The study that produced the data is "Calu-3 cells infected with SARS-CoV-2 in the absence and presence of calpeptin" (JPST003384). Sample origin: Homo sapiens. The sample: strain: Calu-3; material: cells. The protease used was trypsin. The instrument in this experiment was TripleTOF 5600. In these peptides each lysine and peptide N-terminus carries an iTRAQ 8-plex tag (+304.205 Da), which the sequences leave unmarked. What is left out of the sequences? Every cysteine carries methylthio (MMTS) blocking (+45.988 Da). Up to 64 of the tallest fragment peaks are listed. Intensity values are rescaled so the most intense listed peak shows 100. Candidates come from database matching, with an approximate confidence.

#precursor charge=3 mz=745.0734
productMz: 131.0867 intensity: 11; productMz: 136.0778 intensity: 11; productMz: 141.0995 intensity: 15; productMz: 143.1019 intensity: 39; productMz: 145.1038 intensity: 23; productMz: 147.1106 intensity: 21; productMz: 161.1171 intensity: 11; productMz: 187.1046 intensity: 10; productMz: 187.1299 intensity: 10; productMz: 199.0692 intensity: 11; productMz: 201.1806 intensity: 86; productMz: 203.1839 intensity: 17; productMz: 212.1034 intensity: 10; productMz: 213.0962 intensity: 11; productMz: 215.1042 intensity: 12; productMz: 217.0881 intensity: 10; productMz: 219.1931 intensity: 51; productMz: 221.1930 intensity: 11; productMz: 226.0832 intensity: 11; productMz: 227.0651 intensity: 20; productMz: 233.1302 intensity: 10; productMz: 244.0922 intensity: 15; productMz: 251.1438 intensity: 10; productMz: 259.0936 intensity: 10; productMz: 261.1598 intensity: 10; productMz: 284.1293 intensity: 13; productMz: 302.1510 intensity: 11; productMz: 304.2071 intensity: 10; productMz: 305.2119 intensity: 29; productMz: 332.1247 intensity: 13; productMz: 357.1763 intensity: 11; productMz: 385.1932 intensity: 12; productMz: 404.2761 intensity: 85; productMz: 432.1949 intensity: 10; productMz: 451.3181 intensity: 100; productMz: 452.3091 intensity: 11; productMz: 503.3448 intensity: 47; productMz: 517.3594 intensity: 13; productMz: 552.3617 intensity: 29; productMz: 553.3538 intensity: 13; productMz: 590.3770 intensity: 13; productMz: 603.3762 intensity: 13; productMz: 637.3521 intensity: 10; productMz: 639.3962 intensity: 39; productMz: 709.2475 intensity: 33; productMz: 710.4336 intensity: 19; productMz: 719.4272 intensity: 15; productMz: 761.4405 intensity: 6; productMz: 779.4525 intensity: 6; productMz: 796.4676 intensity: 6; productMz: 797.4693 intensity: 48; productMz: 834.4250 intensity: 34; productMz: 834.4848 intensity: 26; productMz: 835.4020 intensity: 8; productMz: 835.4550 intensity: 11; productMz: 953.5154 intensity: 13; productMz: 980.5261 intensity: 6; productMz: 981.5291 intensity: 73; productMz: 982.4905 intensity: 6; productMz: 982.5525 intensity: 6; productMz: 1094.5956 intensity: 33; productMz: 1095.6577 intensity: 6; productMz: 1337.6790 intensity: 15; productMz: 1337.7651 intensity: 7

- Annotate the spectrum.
  451.3181 [y1], 404.2761 [b1], 981.5291 [b6], 797.4693 [y5], 503.3448 [b2], 639.3962 [y3], 1094.5956 [b7], 305.2119 [cleaved tag], 552.3617 [y2], 710.4336 [y4], 1337.6790 [b9], 719.4272 [b4], 590.3770 [b3], 953.5154 [a6], 357.1763 [internal-LQD], 779.4525 [y5-H2O]

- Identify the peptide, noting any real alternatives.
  {"VVSEDFLQDVSASTK": 0.99}

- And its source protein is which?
  Poly [ADP-ribose] polymerase 1 (PARP1, P09874), residues 453 to 467.